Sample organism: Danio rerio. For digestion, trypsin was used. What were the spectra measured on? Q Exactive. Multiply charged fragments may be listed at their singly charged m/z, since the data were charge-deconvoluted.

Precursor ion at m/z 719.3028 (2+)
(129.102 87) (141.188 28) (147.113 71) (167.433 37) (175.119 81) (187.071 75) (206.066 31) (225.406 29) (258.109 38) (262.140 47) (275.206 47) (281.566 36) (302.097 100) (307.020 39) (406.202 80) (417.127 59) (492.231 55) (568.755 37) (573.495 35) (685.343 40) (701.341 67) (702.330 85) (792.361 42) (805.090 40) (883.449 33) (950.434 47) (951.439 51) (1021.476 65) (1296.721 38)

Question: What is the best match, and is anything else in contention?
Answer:
  ADDDASATEDGDKK (confidence 99%)

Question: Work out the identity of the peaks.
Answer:
* 302.097 = b3
* 129.102 = y1-H2O
* 187.071 = b2
* 147.113 = y1
* 1021.476 = y10
* 417.127 = b4
* 951.439 = y9 isotope
* 950.434 = y9
* 275.206 = y2
* 792.361 = y7
* 568.755 = y11^2+

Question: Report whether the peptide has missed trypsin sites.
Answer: 1 left uncut: after K13.

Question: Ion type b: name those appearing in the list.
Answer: b2, b3 and b4.

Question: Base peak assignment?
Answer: The ion b3 accounts for m/z 302.097: the first 3 residues (ADD), charge 1+.

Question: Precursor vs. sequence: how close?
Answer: The calculated m/z equals 719.3024; accordingly, the error equals +0.5 ppm.